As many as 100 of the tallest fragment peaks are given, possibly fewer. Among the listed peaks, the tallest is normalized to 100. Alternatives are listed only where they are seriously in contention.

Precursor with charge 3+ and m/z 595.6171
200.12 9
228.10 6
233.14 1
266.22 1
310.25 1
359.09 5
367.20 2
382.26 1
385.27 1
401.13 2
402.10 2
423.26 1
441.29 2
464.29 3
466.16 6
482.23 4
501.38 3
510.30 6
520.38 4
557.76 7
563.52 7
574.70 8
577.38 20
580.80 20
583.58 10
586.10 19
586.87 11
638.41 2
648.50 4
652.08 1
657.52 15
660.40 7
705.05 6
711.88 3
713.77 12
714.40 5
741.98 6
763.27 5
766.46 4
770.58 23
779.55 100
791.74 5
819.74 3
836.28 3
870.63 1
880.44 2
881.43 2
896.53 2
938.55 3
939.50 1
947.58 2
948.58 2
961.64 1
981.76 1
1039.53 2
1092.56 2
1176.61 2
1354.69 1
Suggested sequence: (cam)-GLMIHHTGDANDYVGK
Match probability: 0.80
Neutral mass: 1783.829 Da
Marked peaks: 200.12 (a2); 228.10 (b2); 359.09 (b3); 441.29 (y8²⁺); 466.16 (y4); 510.30 (b9²⁺); 520.38 (y10²⁺); 657.52 (y12²⁺); 660.40 (b12²⁺); 713.77 (y13²⁺); 741.98 (b13²⁺); 770.58 (y14-H2O²⁺); 779.55 (y14²⁺); 819.74 (b15²⁺); 881.43 (y8); 1039.53 (y10)

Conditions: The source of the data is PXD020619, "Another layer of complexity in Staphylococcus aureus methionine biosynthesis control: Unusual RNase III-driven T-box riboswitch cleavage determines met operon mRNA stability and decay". The sample was prepared from Staphylococcus aureus subsp. aureus str. Newman. Experimental condition: strain: Newman; material: cells; medium: chemically defined medium without methionine; treatment: methionine addition after methionine deprivation; dose: 10 mM methionine. enzyme=trypsin. MS2 resolution: low (0.5 m/z tolerance).